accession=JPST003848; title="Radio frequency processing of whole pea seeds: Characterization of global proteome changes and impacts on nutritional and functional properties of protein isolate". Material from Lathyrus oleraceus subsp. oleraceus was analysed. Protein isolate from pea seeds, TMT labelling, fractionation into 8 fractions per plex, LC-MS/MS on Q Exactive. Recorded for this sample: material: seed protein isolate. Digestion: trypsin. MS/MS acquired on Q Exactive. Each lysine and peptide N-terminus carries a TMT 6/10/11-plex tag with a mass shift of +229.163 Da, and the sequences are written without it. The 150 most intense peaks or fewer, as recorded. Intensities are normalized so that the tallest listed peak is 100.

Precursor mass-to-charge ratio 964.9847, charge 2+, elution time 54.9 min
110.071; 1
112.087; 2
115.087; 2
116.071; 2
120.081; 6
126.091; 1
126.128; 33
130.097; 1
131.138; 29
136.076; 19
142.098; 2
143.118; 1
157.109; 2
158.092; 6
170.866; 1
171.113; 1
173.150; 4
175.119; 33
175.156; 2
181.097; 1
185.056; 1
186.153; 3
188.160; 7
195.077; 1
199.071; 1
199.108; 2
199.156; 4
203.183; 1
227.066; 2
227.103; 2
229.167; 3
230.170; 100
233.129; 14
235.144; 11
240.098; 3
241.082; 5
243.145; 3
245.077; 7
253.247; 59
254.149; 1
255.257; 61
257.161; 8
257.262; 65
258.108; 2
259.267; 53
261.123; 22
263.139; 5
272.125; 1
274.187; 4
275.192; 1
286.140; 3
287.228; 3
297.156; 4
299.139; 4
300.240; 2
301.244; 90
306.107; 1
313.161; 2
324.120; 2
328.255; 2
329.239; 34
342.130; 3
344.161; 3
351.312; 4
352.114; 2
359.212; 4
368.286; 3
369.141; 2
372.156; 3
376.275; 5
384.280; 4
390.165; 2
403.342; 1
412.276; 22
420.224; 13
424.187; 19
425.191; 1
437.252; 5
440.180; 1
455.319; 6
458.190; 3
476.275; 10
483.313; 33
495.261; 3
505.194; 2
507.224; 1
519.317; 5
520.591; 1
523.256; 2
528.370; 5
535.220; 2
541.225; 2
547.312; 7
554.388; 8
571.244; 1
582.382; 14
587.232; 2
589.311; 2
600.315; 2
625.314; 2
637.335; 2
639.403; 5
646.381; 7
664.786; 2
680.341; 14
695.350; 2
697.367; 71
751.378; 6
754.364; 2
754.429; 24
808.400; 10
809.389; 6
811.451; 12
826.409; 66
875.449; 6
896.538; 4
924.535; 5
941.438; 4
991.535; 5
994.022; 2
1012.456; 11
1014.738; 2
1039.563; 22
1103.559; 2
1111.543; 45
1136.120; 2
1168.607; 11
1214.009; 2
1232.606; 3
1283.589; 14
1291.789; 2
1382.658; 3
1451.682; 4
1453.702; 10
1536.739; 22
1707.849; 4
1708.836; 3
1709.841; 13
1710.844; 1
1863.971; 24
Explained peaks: 175.119 = y1 +R | 274.187 = y2 +V | 437.252 = y3 +Y | 600.315 = y4 +Y | 697.367 = y5 +P | 826.409 = y6 +E | 941.438 = y7 +D | 1111.543 = y9 +GI | 1283.589 = y11 +GD | 1382.658 = y12 +V | 1453.702 = y13 +A | 329.239 = b1 +V | 476.275 = b2 +M[Oxidation] | 547.312 = b3 +A | 646.381 = b4 +V | 875.449 = b7 +GDG | 1103.559 = b9 +ID | 1232.606 = b10 +E | 157.109 = y1-H2O | 158.092 = y1-NH3 | 257.161 = y2-NH3 | 420.224 = y3-NH3 | 680.341 = y5-NH3 | 808.400 = y6-H2O | 809.389 = y6-NH3 | 1536.739 = y14-CH4SO | 412.276 = b2-CH4SO | 483.313 = b3-CH4SO | 582.382 = b4-CH4SO | 639.403 = b5-CH4SO | 754.429 = b6-CH4SO | 811.451 = b7-CH4SO | 924.535 = b8-CH4SO | 1039.563 = b9-CH4SO | 1168.607 = b10-CH4SO | 301.244 = a1 | 519.317 = a3 | 272.125 = int. VGD | 286.140 = int. DGI | 324.120 = int. DEP-H2O | 342.130 = int. DEP | 372.156 = int. EPY-H2O | 390.165 = int. EPY | 424.187 = int. PYY | 505.194 = int. DEPY | 523.256 = int. PYYV | 112.087 = immonium R-NH3 | 136.076 = immonium Y | 230.170 = cleaved tag | 126.128 = reporter | 131.138 = reporter | 275.192 = y2 iso1 | 425.191 = int. PYY iso1
Ranking:
1. VM[Oxidation]AVGDGIDEPYYVR [firm]
Modifications: oxidation on M2; Chemical formula: C83[13C]4H134N19[15N]O27S; Precursor error: -0.2 ppm; Explained intensity: 61%; Backbone bonds with an ion: 13 of 14; Protein's organism: Pisum sativum